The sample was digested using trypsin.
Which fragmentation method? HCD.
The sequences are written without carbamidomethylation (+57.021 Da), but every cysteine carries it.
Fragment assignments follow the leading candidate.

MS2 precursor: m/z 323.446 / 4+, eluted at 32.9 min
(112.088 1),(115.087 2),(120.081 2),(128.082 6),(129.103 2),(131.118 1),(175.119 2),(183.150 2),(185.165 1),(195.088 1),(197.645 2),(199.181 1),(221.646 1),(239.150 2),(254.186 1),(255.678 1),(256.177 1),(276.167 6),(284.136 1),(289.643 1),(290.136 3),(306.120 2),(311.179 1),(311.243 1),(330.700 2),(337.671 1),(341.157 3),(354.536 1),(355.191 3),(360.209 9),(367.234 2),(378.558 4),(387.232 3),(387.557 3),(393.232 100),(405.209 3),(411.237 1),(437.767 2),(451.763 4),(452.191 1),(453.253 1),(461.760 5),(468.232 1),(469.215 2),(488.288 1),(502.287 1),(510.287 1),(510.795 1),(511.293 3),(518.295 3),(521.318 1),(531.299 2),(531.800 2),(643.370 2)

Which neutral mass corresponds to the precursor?
Applying (m/z − 1.00728) × 4 yields 1289.755 Da.

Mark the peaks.
| m/z | ion |
|---|---|
| 175.119 | y1+ |
| 276.167 | y2+ |
| 405.209 | y3+ |
| 518.295 | y4+ |
| 411.237 | y6++ |
| 461.760 | y7++ |
| 360.209 | y8+++ |
| 393.232 | y9+++ |
| 531.299 | y8-NH3++ |
| 185.165 | a2+ |
| 256.177 | internal-VR |
| 112.088 | immonium R-NH3 |
| 120.081 | immonium F |
| 531.800 | y8-NH3++ iso1 |

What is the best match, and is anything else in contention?
IVRTFRIETR [0.99]

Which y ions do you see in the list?
y1, y2, y3, y4, y6, y7, y8 and y9.

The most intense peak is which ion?
The ion observed at m/z 393.232 is y9+++. It represents the last 9 residues (VRTFRIETR), charge 3+.